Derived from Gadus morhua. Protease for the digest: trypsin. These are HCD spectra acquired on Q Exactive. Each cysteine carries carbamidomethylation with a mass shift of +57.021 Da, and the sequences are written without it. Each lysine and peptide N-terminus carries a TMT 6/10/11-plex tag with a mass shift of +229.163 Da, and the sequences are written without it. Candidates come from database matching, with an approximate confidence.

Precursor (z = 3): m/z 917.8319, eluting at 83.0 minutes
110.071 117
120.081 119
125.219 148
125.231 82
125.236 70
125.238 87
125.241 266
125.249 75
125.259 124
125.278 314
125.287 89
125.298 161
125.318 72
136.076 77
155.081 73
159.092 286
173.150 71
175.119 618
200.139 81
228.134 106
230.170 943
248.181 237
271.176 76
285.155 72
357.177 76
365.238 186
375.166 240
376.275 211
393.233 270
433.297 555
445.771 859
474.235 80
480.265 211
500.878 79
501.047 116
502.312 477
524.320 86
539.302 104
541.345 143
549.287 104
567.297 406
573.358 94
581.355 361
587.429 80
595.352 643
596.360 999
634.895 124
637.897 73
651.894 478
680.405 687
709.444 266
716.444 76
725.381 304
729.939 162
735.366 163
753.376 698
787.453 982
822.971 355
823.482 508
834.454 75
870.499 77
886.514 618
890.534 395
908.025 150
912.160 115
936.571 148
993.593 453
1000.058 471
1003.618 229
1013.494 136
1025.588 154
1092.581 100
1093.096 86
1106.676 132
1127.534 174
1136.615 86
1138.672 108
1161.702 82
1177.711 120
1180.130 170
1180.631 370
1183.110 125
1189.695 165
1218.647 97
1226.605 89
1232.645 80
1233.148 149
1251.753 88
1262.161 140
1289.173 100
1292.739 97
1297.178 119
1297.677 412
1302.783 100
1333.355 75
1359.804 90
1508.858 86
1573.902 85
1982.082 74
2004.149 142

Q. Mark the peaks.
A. y1 175.119, y5 541.345, y5++ 271.176, y8 886.514, y11++ 634.895, y17++ 1000.058, y18++ 1093.096, y19++ 1136.615, y20++ 1180.130, b1 393.233, b2 480.265, b3 567.297, b4 753.376, b6 1013.494, b7 1127.534, b8 1226.605, b18++ 1183.110, b19++ 1232.645, y5-NH3 524.320, y9-NH3 1025.588, y10-NH3 1138.672, y11-NH3 1251.753, y13-NH3 1508.858, y17-NH3 1982.082, b3-H2O 549.287, b4-H2O 735.366, a1 365.238, a3 539.302, a4 725.381, precursor-NH3+++ 912.160, internal VQE 357.177, internal PYN 375.166, internal PYNV 474.235, Imm-F 120.081, Imm-Y 136.076, Imm-W 159.092, whole tag 230.170, y20++ M+1 1180.631, b19++ M+1 1233.148

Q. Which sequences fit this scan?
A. YSSWPYNVQELLRPTFPGVIR
Match confidence: 99%

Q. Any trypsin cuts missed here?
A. Count: 0.